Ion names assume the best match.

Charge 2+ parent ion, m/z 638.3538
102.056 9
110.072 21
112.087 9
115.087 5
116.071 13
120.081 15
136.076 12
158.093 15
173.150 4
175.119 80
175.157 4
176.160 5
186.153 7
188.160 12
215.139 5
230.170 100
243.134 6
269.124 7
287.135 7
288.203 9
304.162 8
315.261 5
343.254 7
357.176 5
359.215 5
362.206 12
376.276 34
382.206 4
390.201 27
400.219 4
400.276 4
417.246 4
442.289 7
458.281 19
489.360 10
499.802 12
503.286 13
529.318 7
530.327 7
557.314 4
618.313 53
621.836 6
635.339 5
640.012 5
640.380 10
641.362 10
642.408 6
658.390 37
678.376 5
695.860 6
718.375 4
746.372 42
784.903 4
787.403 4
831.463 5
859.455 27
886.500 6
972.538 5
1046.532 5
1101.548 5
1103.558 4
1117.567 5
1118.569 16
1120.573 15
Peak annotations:
175.119: y1 +R
304.162: y2 +E
417.246: y3 +I
530.327: y4 +L
658.390: y5 +Q
886.500: y7 +LD
390.201: b1 +(tmt)-C(cam)
503.286: b2 +L
618.313: b3 +D
746.372: b4 +Q
859.455: b5 +L
972.538: b6 +I
158.093: y1-17
287.135: y2-17
400.219: y3-17
640.380: y5-18
641.362: y5-17
362.206: a1
718.375: a4
831.463: a5
215.139: IE-28 internal
243.134: IE internal
357.176: LDQ internal
102.056: imm E
112.087: imm R-17
230.170: tag ion
Candidates, best first:
1) (tmt)-C(cam)LDQLIER, confident, 99%
Calculated monoisotopic mass: 1274.6856 Da
Intensity explained: 61%
Backbone bonds with an ion: 7 of 7

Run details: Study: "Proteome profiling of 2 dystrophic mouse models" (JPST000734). Source species: Mus musculus. Experimental condition: strain: C57BL/6 background; material: tibialis anterior muscle; health: mixed: healthy and Duchenne muscular dystrophy models; multiplexed genotypes: wild type, mdx, mdx52 (3 mice each); fraction: IEF fraction 39. The digestion used trypsin. MS instrument: Q Exactive | fragmentation: HCD.